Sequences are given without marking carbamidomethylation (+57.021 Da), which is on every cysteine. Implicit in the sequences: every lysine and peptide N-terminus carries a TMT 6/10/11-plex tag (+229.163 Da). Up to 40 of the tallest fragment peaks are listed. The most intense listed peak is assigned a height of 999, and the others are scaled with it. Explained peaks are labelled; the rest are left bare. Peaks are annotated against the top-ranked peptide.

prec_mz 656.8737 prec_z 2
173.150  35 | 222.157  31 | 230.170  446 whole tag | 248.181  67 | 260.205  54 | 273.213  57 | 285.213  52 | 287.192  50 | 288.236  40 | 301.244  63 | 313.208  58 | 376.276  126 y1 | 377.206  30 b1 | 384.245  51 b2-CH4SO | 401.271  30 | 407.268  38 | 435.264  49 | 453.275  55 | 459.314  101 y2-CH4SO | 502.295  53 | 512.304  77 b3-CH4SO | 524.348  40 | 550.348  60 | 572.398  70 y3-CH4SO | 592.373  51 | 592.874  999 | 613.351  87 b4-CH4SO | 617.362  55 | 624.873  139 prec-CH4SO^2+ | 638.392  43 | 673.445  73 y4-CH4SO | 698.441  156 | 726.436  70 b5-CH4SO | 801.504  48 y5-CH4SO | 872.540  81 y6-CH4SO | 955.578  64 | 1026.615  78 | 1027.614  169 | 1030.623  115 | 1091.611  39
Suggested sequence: M[Oxidation]AQTIM[Oxidation]K
Estimated confidence: probable, 90%
Could also be: n/a
Modified residues: oxidation on M1 and oxidation on M6; Chemical formula: C50[13C]8H103N11[15N]2O16S2; Precursor error: +2.5 ppm; Matched intensity: 35%; Backbone bonds with an ion: 2 of 6; Species: Mus musculus; Order not fixed by the main ion series: A2-M6

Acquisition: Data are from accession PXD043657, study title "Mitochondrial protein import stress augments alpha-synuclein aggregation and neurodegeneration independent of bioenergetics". The sample derives from Mus musculus. Experimental condition: material: spinal cord, Triton X-100 insoluble fraction; extract: 0.5% Triton X-100 insoluble fraction. Digestion was done with trypsin. Mass spectrometer: Orbitrap Fusion Lumos.